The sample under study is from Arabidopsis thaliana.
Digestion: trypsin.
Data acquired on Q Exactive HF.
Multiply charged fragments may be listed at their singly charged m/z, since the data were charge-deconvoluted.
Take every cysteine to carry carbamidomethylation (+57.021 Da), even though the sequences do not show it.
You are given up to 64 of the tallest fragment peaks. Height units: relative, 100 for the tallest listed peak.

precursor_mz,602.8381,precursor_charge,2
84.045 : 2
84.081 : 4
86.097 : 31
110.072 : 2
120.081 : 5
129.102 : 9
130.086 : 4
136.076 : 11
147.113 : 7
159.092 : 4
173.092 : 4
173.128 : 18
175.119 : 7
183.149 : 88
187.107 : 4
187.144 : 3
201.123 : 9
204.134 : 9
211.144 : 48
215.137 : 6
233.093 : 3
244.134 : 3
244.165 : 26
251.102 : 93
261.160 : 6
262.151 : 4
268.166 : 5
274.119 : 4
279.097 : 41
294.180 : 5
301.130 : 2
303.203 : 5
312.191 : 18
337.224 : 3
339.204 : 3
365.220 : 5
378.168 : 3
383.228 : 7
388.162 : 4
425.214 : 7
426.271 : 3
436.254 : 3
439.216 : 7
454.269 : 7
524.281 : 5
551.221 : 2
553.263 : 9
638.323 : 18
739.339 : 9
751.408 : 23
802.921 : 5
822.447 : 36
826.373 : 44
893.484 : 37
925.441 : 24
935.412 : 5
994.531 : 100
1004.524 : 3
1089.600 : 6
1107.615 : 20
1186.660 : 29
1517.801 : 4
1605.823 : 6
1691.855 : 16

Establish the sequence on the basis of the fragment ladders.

Precursor record: m/z 602.8381 | charge 2+ | neutral mass 1203.662 Da.

Reading from the C-terminal end, the y series starts at water plus a proton (19.018):
y1 175.119: +156.101 = R
y2 262.151: +87.032 = S
y3 425.214: +163.063 = Y
y4 524.281: +99.067 = V
y5 638.323: +114.042 = N
y6 751.408: +113.085 = L/I
y7 822.447: +71.039 = A
y8 893.484: +71.037 = A
y9 994.531: +101.047 = T
y10 1107.615: +113.084 = L/I
Taking the last y ion from MH+ leaves 97.05 = P

Reading the b ions from the N-terminus, with a proton (1.007) as the start:
b2 211.144: +210.137 = a gap that fits L/I + P (order open)
b3 312.191: +101.047 = T
b4 383.228: +71.037 = A
b5 454.269: +71.041 = A

Result: PLTAALNVYSR, 1203.661 Da (calculated). Caveat: nothing in these steps tells L from I.

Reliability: 0.99
Ion assignments:
175.119: y1
262.151: y2
425.214: y3
524.281: y4
638.323: y5
751.408: y6
822.447: y7
893.484: y8
994.531: y9
1107.615: y10
211.144: b2
312.191: b3
383.228: b4
454.269: b5
1089.600: y10-H2O
294.180: b3-H2O
365.220: b4-H2O
436.254: b5-H2O
183.149: a2
426.271: a5
173.092: int(TA)
187.144: int(LT-CO)
215.137: int(LT)
233.093: int(YS-H2O)
251.102: int(YS)
86.097: immonium L/I
136.076: immonium Y